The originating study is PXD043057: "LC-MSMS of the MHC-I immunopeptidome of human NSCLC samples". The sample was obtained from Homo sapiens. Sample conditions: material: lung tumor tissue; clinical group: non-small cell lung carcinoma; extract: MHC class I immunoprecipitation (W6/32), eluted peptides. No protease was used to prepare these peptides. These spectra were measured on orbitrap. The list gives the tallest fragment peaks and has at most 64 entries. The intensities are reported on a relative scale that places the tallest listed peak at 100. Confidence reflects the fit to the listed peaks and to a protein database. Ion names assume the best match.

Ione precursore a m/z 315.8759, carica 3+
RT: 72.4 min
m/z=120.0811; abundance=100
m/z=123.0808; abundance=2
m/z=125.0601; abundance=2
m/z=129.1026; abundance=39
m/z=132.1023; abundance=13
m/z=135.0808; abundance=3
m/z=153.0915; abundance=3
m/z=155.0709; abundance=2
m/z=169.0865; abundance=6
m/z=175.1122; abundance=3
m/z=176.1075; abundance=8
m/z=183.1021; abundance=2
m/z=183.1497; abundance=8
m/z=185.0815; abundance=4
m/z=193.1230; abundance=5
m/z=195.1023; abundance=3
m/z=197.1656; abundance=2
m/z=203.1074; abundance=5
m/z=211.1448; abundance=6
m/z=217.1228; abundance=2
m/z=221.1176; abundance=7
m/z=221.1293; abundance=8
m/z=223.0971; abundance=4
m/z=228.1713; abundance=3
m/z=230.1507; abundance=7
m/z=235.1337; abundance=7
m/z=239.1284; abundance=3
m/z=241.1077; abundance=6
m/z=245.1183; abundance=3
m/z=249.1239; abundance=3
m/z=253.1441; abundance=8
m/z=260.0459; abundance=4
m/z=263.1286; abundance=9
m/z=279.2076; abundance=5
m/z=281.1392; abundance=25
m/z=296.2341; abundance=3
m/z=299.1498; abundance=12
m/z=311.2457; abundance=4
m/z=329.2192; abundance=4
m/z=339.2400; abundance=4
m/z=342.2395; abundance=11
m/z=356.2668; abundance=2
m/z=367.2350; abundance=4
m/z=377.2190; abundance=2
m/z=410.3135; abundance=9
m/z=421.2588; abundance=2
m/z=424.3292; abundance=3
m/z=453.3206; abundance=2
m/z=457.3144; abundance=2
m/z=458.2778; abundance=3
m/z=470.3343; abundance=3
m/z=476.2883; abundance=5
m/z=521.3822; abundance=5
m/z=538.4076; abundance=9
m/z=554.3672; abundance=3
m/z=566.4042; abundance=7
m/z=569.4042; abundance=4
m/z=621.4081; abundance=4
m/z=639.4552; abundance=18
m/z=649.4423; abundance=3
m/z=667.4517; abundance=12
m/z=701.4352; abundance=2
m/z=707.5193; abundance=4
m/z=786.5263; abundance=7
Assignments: {"120.0811": "imm(F)", "132.1023": "y1", "221.1293": "a2", "249.1239": "b2", "329.2192": "int. TKV", "339.2400": "int. KPL", "342.2395": "y3", "356.2668": "int. KVK", "377.2190": "b3", "453.3206": "int. KVKP", "457.3144": "int. TKVK", "458.2778": "b4-H2O", "470.3343": "y4", "476.2883": "b4", "569.4042": "y5", "701.4352": "b6"}
Proposed peptide: FTKVKPLL [very strong]
Elemental formula: C47H80N10O10 | Monoisotopic mass: 944.6059 Da | Precursor error: -0.0 ppm